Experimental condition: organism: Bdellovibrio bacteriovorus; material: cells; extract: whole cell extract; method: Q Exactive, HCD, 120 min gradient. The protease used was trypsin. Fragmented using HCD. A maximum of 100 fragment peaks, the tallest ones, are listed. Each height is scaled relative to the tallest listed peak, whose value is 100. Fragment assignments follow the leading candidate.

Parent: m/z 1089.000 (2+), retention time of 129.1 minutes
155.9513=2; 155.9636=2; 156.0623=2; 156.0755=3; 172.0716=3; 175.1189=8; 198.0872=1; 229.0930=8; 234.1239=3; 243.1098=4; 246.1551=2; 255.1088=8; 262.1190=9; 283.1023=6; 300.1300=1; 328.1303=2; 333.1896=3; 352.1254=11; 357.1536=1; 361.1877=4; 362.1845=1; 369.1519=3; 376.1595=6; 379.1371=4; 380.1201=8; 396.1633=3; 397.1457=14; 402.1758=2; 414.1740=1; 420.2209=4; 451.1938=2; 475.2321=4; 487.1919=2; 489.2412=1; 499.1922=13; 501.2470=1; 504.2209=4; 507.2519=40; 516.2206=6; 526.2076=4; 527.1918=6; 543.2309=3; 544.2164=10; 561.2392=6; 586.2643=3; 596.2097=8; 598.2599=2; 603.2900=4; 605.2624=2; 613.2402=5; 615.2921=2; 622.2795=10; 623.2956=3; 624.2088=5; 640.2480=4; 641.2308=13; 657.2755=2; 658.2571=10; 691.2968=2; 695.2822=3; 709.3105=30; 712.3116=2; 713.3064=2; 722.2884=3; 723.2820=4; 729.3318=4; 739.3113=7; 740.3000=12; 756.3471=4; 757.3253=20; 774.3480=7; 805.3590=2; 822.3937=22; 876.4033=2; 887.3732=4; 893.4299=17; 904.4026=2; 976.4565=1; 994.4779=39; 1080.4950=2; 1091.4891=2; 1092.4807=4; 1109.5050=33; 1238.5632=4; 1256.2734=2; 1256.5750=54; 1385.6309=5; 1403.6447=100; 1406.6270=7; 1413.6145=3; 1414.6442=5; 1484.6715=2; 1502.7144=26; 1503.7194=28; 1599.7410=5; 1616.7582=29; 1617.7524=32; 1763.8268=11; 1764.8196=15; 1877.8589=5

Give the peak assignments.
1403.64 [y13] | 1256.58 [y12] | 507.25 [y5] | 994.48 [y10] | 1109.51 [y11] | 1617.75 [y15 isotope] | 709.31 [y7] | 1616.76 [y15] | 1503.72 [y14 isotope] | 1502.71 [y14] | 822.39 [y8] | 757.33 [b8-NH3] | 893.43 [y9] | 1764.82 [y16 isotope] | 397.15 [b5-NH3] | 1763.83 [y16] | 544.22 [b6-NH3] | 622.28 [y6] | 658.26 [b7-NH3] | 262.12 [internal-NF] | 229.09 [b3] | 175.12 [y1] | 774.35 [b8] | 561.24 [b6] | 376.16 [internal-NFN] | 283.10 [b4-NH3] | 1385.63 [y13-H2O] | 1877.86 [y17] | 1599.74 [y15-NH3] | 420.22 [y4] | 475.23 [internal-NFNV] | 1092.48 [y11-NH3] | 243.11 [internal-NGA] | 1238.56 [y12-H2O] | 756.35 [b8-H2O] | 361.19 [internal-FNV] | 396.16 [b5-H2O] | 172.07 [b2] | 333.19 [y3] | 234.12 [internal-NF-CO] | 543.23 [b6-H2O] | 1091.49 [y11-H2O] | 904.40 [b9-NH3] | 246.16 [y2] | 657.28 [b7-H2O] | 691.30 [y7-H2O] | 1080.50 [precursor-NH3++] | 876.40 [y9-NH3] | 414.17 [b5] | 489.24 [y5-H2O] | 300.13 [b4] | 357.15 [internal-NGAN]

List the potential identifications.
GNGANFNVFFDTALSDSSSAR - confident, 99%